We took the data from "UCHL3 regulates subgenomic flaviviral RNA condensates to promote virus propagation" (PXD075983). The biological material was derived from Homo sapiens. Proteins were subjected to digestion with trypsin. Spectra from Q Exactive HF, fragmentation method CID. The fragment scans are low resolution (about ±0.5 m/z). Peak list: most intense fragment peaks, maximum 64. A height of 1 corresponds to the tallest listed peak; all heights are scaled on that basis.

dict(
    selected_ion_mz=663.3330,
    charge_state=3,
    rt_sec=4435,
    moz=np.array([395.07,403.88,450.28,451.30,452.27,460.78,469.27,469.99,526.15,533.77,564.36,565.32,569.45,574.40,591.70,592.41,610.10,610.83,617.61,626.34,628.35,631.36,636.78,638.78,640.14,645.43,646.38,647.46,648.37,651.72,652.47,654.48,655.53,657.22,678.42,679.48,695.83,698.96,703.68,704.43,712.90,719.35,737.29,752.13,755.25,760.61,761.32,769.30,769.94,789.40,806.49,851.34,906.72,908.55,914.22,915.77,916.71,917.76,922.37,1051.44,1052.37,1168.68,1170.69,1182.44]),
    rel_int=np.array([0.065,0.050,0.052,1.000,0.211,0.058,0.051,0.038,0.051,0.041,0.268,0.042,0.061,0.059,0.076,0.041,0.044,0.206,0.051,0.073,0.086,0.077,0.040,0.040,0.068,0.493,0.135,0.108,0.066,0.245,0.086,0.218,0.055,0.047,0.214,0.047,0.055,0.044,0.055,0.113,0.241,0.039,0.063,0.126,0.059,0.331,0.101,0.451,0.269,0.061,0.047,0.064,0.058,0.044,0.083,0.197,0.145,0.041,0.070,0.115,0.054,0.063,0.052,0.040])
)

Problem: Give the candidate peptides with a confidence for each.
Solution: EHNENLNAEMQNLK(tmtpro)
P(correct): 0.99
Close rivals: n/a

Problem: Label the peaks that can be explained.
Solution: y1 = 451.30; b13 2+ = 769.30; b13-H2O 2+ = 760.61; y2 = 564.36; b12 2+ = 712.90; y3 = 678.42; y1 iso1 = 452.27; b9 = 1051.44; b10 2+ = 591.70; y8 2+ = 626.34; b8 = 922.37; b7 = 851.34; b6 = 737.29; y7 2+ = 569.45; b9 iso1 = 1052.37; y3 iso1 = 679.48; y4 = 806.49; y2 iso1 = 565.32; b10 = 1182.44; b6-H2O = 719.35